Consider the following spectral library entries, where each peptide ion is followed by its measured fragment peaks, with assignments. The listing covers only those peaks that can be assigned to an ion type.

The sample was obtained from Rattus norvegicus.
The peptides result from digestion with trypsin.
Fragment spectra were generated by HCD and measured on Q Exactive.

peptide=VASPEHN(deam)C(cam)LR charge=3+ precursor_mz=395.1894
143.118	58	a2
171.113	48	b2
175.119	100	y1
230.150	41	a3
448.231	51	y3
463.712	58	y7++
563.261	81	y4
700.317	52	y5
Reliability: 99%